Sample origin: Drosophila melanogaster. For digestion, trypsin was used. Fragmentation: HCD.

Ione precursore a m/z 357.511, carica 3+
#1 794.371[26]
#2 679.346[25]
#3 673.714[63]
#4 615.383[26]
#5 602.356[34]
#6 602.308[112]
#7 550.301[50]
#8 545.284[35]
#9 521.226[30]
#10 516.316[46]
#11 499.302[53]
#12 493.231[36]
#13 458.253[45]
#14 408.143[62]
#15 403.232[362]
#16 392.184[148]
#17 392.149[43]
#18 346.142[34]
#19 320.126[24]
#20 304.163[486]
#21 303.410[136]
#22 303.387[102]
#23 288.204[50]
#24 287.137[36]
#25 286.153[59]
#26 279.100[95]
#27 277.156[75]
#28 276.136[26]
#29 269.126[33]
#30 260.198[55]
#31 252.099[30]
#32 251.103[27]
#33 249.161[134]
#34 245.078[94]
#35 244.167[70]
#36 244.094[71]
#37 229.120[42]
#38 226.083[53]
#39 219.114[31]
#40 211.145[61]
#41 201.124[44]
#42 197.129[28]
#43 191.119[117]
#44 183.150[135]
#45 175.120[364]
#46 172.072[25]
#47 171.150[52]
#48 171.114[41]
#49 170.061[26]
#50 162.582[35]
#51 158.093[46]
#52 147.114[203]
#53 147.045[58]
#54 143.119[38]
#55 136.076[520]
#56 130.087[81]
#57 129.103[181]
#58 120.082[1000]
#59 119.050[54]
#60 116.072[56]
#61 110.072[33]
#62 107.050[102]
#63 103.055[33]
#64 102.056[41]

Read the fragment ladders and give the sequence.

With a charge of 3+, the precursor at m/z 357.511 amounts to 1069.511 Da as a neutral molecule.

Beginning at water plus a proton (19.018), read the y ions from the C-terminus:
y1 175.120: +156.102 = R
y2 304.163: +129.043 = E
y3 403.232: +99.069 = V
y4 550.301: +147.069 = F
y5 679.346: +129.045 = E
y6 794.371: +115.025 = D
Taking the last y ion from MH+ leaves 276.15 = a gap consistent with L/I + Y

From a start of one proton (1.007), the b ions read from the N-terminal end:
b2 277.156: +276.149 = a gap consistent with L/I + Y
b3 392.184: +115.028 = D
b4 521.226: +129.042 = E

Partial sequence: [gap 276.149]DEFVER.

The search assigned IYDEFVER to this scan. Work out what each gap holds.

IY accounts for the 276.149 gap (calc. 276.147).
Peptide mass: 1069.508 Da (calculated).

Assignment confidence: high, 99%
Explained peaks:
| m/z | ion |
|---|---|
| 102.06 | immonium E |
| 120.08 | immonium F |
| 136.08 | immonium Y |
| 158.09 | y1-NH3 |
| 175.12 | y1 |
| 201.12 | internal VE-CO |
| 229.12 | internal VE |
| 245.08 | internal DE |
| 249.16 | a2 |
| 251.10 | internal YD-CO |
| 277.16 | b2 |
| 279.10 | internal YD |
| 286.15 | y2-H2O |
| 287.14 | y2-NH3 |
| 304.16 | y2 |
| 392.15 | internal DEF |
| 392.18 | b3 |
| 403.23 | y3 |
| 408.14 | internal YDE |
| 493.23 | a4 |
| 521.23 | b4 |
| 550.30 | y4 |
| 679.35 | y5 |
| 794.37 | y6 |